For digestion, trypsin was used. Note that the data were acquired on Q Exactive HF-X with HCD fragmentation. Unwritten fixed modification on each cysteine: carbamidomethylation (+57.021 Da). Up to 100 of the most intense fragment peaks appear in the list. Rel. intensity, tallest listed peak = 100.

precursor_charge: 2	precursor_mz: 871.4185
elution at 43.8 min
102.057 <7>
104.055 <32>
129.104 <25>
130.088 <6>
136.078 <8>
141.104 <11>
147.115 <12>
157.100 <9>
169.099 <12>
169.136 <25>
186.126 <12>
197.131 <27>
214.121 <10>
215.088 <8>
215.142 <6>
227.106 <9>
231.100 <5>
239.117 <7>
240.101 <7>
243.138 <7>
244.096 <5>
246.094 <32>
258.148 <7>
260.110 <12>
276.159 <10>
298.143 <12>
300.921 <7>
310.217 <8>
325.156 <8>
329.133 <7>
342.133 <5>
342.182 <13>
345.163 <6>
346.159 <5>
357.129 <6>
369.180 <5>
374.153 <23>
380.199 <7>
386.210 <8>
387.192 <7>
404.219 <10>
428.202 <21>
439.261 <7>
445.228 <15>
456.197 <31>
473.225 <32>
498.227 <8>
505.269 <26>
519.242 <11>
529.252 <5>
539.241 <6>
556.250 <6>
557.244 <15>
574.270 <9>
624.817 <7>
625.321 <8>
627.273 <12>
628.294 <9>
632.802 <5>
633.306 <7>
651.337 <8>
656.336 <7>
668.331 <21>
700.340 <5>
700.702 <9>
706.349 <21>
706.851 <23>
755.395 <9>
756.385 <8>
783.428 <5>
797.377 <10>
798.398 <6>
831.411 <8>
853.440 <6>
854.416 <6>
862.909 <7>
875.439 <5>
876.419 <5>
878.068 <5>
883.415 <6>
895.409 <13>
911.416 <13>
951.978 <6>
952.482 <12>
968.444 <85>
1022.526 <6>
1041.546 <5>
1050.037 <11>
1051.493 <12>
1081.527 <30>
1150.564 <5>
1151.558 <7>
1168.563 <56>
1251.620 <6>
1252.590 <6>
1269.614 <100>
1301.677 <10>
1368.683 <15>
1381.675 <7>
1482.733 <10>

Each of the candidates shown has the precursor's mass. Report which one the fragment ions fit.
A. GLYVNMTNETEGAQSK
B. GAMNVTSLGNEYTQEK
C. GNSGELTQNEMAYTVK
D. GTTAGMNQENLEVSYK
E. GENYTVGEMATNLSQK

GAMNVTSLGNEYTQEK, choice B.

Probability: 0.99
Interpreted peaks: 147.115 is y1, 276.159 is y2, 404.219 is y3, 505.269 is y4, 668.331 is y5, 797.377 is y6, 911.416 is y7, 968.444 is y8, 1081.527 is y9, 1168.563 is y10, 1269.614 is y11, 1368.683 is y12, 1482.733 is y13, 260.110 is b3, 374.153 is b4, 473.225 is b5, 574.270 is b6, 831.411 is b9, 129.104 is y1-H2O, 130.088 is y1-NH3, 258.148 is y2-H2O, 386.210 is y3-H2O, 387.192 is y3-NH3, 1150.564 is y10-H2O, 1252.590 is y11-NH3, 357.129 is b4-NH3, 456.197 is b5-NH3, 557.244 is b6-NH3, 756.385 is b8-H2O, 346.159 is a4, 445.228 is a5, 862.909 is parent-NH3++, 186.126 is internal NV-CO, 214.121 is internal NV, 244.096 is internal NE, 246.094 is internal MN, 345.163 is internal MNV, 102.057 is imm(E), 104.055 is imm(M), 136.078 is imm(Y), 1151.558 is y10-H2O isotope